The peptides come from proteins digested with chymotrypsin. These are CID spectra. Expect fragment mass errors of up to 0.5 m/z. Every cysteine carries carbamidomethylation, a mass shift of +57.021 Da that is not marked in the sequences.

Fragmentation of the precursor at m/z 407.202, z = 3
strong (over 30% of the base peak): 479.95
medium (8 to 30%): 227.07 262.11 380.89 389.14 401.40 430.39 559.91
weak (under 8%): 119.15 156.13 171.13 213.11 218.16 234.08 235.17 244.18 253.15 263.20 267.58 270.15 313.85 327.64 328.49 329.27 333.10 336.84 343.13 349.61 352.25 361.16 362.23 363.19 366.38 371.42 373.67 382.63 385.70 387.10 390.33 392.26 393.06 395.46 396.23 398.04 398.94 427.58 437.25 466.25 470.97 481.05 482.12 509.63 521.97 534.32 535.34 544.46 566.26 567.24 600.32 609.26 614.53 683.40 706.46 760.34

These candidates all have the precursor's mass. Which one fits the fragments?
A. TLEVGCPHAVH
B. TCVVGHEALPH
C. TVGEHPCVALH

B = TCVVGHEALPH. Matches (b and y ions) = 4 for A, 16 for B and 4 for C.

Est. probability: 0.99
Peaks accounted for: y1 at 156.13; y2 at 253.15; y4 at 437.25; y5 at 566.26; y6^2 at 352.25; y7^2 at 380.89; y8^2 at 430.39; y9^2 at 479.95; y10^2 at 559.91; b2 at 262.11; b3 at 361.16; b6^2 at 327.64; b7^2 at 392.26; a2 at 234.08; precursor-H2O^3 at 401.40; y5 isotope at 567.24